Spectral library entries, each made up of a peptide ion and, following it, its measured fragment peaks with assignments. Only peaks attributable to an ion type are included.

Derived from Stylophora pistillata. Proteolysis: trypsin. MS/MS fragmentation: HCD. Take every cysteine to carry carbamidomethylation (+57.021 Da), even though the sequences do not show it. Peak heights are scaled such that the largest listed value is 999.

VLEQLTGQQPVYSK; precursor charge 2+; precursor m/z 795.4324
129.102	287 y1-18
130.086	124 y1-17
136.076	182 Y immonium
147.113	218 y1
185.165	584 a2
197.128	114 int PV
213.159	534 b2
215.139	138 int LT
226.118	100 int QP
234.145	436 y2
240.097	230 int EQ-18
243.133	138 int LE
258.108	274 int EQ
342.202	171 b3
371.192	242 int LEQ
397.208	380 y3
470.262	196 b4
593.330	869 y5
704.363	164 y6-17
721.381	101 y6
906.468	699 y8
1007.514	999 y9
1120.604	391 y10
1231.640	125 y11-17
1248.661	152 y11
1377.710	128 y12
Match probability: 0.99

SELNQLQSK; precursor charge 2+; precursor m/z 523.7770
129.102	418 y1-18
130.086	151 y1-17
147.113	223 y1
189.087	735 a2
217.081	999 b2
228.134	86 int LN
234.144	268 y2
242.150	38 int QL
243.108	133 int NQ
330.165	90 b3
344.192	99 y3-18
345.175	132 y3-17
356.193	170 int LNQ
362.204	185 y3
475.284	248 y4
586.317	116 y5-17
603.349	182 y5
700.361	89 y6-17
717.388	645 y6
830.472	717 y7
Match probability: 0.99

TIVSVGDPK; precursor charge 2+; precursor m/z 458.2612
129.102	94 y1-18
130.086	22 y1-17
147.113	69 y1
159.112	19 int VS-28
187.107	44 int VS
187.144	999 a2
215.139	333 b2
226.155	91 y2-18
244.165	637 y2
272.124	34 int VGD
314.207	22 b3
359.157	22 int SVGD
383.227	22 b4-18
416.213	44 y4
515.282	49 y5
602.315	185 y6
701.383	386 y7
Match probability: 0.99

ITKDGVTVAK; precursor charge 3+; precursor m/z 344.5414
129.102	999 y1-18
130.087	115 y1-17
147.113	271 y1
187.143	47 a2
200.139	57 y2-18
201.123	101 y2-17
209.636	25 y4^2
212.140	28 int TK-18
218.150	315 y2
230.149	136 int TK
317.218	104 y3
373.172	28 int DGVT
400.726	26 y8-17^2
409.243	123 y8^2
418.265	192 y4
450.763	27 y9-18^2
459.770	219 y9^2
574.358	115 y6
689.383	525 y7
Match probability: 0.99

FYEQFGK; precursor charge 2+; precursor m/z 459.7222
120.081	999 F immonium
129.102	182 y1-18
130.087	51 y1-17
136.076	467 Y immonium
147.113	101 y1
204.134	117 y2
240.097	37 int EQ-18
258.109	53 int EQ
283.144	437 a2
311.140	38 b2
351.202	214 y3
421.173	59 int YEQ
462.234	82 y4-17
479.261	56 y4
590.293	172 y5-18
608.303	378 y5
771.366	308 y6
Match probability: 0.99